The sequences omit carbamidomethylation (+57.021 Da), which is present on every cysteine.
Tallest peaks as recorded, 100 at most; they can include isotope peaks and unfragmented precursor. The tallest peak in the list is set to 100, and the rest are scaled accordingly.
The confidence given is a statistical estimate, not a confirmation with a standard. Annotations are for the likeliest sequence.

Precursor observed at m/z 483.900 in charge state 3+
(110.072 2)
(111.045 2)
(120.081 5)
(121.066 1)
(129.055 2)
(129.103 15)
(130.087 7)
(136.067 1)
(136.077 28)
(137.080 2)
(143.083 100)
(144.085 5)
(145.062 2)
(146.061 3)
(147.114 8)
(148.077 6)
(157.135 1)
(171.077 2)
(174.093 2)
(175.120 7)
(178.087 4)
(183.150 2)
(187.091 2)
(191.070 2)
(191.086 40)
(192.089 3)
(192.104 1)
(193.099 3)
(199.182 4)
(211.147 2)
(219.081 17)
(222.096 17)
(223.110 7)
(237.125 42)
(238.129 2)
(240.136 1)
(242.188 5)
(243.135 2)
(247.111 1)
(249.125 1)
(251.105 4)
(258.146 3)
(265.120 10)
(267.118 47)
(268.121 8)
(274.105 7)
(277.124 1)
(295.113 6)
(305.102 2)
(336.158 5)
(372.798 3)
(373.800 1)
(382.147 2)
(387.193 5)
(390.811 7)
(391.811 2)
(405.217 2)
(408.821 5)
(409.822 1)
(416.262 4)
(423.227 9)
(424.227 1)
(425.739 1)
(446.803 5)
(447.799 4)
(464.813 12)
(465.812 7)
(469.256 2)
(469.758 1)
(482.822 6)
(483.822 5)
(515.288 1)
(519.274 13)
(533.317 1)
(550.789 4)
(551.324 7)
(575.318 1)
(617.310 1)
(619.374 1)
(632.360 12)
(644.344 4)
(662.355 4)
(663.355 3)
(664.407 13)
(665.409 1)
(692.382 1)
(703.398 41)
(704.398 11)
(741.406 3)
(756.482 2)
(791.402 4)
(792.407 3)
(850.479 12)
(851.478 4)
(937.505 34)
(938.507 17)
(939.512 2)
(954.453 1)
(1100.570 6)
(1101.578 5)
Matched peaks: 147.114 (y1), 423.227 (y3), 551.324 (y4), 664.407 (y5), 850.479 (y7), 425.739 (y7^2), 937.505 (y8), 469.256 (y8^2), 1100.570 (y9), 550.789 (y9^2), 219.081 (b2), 129.103 (y1-H2O), 130.087 (y1-NH3), 258.146 (y2-H2O), 405.217 (y3-H2O), 533.317 (y4-H2O), 191.086 (a2), 274.105 (internal SGE), 382.147 (internal MYS), 387.193 (internal SGEL), 120.081 (imm(F)), 136.077 (imm(Y)), 137.080 (imm(Y)+i), 192.089 (a2+i), 424.227 (y3+i), 469.758 (y8^2+i), 665.409 (y5+i), 851.478 (y7+i), 938.507 (y8+i), 939.512 (y8+2i), 1101.578 (y9+i)
ID: SMMYSGELKFEK (confidence 70%); AM(ox)MYSGELKFEK (confidence 15%)
More than one sequence is compatible with the scan.

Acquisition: Species: Homo sapiens. Digestion enzyme: trypsin. Acquired with HCD fragmentation.